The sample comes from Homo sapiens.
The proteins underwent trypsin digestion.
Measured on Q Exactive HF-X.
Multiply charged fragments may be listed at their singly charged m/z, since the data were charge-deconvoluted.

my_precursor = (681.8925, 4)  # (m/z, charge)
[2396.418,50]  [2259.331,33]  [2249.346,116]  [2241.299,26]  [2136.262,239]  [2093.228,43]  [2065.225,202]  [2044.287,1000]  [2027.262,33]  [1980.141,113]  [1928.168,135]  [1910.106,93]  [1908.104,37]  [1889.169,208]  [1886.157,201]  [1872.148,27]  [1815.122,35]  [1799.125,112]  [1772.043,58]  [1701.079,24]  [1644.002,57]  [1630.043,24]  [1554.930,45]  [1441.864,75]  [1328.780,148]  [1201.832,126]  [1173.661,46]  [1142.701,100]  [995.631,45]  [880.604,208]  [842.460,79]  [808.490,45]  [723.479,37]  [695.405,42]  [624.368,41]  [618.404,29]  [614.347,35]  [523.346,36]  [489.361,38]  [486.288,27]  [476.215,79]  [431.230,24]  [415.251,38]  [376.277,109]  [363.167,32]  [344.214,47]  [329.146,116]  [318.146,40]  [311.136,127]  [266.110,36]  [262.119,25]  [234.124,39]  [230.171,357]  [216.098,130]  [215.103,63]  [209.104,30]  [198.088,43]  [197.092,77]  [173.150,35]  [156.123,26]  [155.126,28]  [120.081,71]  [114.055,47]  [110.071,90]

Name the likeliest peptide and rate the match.
(+42.01)-ATNFLAHEK(+229.16)IWFDK(+229.16)FK(+229.16) (0.99)

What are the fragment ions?
230.171 [intact tag] | 2136.262 [y11] | 880.604 [y3] | 2065.225 [y10] | 1328.780 [y6] | 1928.168 [y9] | 311.136 [b3-H2O] | 329.146 [b3] | 2249.346 [y12] | 1799.125 [y8] | 376.277 [y1] | 1142.701 [y5] | 110.071 [imm(H)] | 476.215 [b4] | 197.092 [b2-H2O] | 1441.864 [y7] | 120.081 [imm(F)] | 215.103 [b2] | 2396.418 [y13] | 114.055 [b1] | 995.631 [y4] | 695.405 [int AHEK(+229.16)] | 624.368 [int HEK(+229.16)] | 523.346 [y2] | 363.167 [int TNF]

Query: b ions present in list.
b1, b2, b3 and b4.

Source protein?
Elongation factor 1-delta (EEF1D, P29692), residues 2 to 17.